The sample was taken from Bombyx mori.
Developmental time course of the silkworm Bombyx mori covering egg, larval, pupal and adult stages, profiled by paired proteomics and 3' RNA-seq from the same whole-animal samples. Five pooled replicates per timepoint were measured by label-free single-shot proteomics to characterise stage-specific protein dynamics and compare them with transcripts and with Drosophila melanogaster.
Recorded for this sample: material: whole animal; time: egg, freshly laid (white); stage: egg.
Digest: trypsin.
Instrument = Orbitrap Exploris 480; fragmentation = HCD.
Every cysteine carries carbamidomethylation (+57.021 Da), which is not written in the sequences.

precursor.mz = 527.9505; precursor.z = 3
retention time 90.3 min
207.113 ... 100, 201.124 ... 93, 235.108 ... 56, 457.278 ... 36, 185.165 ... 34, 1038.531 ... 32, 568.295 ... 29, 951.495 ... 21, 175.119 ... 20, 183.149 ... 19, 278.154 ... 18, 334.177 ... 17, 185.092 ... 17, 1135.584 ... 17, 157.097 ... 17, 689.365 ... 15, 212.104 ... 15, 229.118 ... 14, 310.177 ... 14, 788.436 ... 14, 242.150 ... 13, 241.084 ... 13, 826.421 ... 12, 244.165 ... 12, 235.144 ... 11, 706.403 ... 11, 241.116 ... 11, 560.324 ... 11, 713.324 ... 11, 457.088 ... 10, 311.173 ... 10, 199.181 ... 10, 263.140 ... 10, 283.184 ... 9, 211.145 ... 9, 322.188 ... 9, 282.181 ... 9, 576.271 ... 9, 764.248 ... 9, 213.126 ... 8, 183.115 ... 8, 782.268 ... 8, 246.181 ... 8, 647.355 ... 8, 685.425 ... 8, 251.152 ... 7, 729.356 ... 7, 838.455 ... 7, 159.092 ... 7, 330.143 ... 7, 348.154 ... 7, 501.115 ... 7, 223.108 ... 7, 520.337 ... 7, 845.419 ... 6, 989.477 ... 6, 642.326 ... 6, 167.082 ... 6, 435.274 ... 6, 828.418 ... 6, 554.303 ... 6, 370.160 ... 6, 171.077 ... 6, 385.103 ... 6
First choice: AYVIPSYVEHLYK
Conf.: very strong
Calculated monoisotopic mass: 1580.8239 Da | Mass error: +3.7 ppm | Intensity explained: 37% | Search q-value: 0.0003 | Stretches of unproven order: A1-Y2, H10-L11, Y12-K13
Explained peaks: 207.113 [a2], 235.108 [b2], 310.177 [y2], 330.143 [internal PSY-H2O], 334.177 [b3], 348.154 [internal PSY], 560.324 [y4], 568.295 [y9^2], 576.271 [internal PSYVE], 689.365 [y5], 713.324 [internal PSYVEH], 788.436 [y6], 951.495 [y7], 1038.531 [y8], 1135.584 [y9]